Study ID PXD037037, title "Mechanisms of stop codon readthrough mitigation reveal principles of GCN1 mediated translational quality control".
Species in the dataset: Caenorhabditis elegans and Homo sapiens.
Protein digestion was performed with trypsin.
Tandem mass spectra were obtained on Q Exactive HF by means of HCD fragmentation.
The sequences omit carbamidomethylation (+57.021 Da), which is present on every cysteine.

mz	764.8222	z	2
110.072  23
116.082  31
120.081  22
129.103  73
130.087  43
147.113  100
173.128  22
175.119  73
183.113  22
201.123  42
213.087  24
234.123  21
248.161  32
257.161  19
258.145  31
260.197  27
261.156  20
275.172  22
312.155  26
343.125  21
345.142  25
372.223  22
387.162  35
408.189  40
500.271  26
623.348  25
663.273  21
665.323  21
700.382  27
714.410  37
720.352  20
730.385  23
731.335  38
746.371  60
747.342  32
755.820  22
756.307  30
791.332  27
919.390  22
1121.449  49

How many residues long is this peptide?
Residues: 13.

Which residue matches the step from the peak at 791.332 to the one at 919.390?
The step is 128.058; glutamine (Q) has residue mass 128.059 and matches it.

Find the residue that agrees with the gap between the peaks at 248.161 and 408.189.
The two peaks differ by 160.028; this matches cysteine (C) with carbamidomethylation, residue mass 160.031.

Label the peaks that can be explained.
147.113 [y1]; 248.161 [y2]; 408.189 [y3]; 387.162 [b3]; 663.273 [b5]; 791.332 [b7]; 919.390 [b8]; 1121.449 [b10]; 129.103 [y1-18]; 130.087 [y1-17]; 755.820 [precursor-18^2]; 756.307 [precursor-17^2]; 120.081 [immonium F]

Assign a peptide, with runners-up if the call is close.
#1 RDDFEGAQSDCTK: 0.99